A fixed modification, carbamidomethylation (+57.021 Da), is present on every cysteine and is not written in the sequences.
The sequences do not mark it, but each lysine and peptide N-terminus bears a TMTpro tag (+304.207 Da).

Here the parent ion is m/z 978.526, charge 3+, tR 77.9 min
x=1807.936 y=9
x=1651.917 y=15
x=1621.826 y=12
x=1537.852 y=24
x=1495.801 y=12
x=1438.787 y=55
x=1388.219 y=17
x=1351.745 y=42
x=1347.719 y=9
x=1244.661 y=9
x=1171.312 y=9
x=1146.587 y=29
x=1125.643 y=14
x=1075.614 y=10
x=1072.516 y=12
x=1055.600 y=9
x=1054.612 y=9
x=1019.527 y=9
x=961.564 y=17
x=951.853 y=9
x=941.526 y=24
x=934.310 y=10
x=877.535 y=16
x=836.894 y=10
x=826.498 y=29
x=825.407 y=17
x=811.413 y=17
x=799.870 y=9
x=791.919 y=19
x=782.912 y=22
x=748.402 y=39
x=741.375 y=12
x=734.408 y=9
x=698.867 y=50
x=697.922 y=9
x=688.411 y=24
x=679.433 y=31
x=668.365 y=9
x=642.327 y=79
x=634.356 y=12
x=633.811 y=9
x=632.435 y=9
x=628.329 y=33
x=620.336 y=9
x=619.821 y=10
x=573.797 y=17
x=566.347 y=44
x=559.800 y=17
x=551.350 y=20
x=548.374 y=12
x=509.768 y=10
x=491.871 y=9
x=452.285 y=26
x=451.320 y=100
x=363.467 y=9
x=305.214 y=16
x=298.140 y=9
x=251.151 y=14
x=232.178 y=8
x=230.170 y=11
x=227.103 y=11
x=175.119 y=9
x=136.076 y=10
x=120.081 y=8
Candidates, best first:
1. FVHSENQHLVSPEALDFLDK (prob. 99%)
Formula: C121[13C]14H207N29[15N]4O39 | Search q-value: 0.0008 | Protein's organism: Mus musculus
Fragment ions:
imm(F)	120.081
int PE	227.103
int HL	251.151
int PEA	298.140
tag ion	305.214
y1	451.320
b1	452.285
b6(2+)	509.768
b2	551.350
y2	566.347
b7(2+)	573.797
b8-NH3(2+)	633.811
b8(2+)	642.327
y3	679.433
b3	688.411
b9(2+)	698.867
b10(2+)	748.402
b11-H2O(2+)	782.912
b11(2+)	791.919
y4	826.498
y5	941.526
y6	1054.612
y7	1125.643
b7	1146.587
y9	1351.745
y10	1438.787
b10	1495.801
y11	1537.852

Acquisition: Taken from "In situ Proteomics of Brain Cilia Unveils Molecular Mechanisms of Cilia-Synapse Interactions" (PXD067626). The sample originates from Mus musculus. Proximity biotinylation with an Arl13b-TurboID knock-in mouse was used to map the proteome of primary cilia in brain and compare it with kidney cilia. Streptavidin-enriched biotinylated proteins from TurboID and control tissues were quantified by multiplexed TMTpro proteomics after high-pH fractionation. Sample conditions: extract: streptavidin-enriched biotinylated proteins; fraction: fraction 6. Digest: trypsin. Fragmentation method: HCD.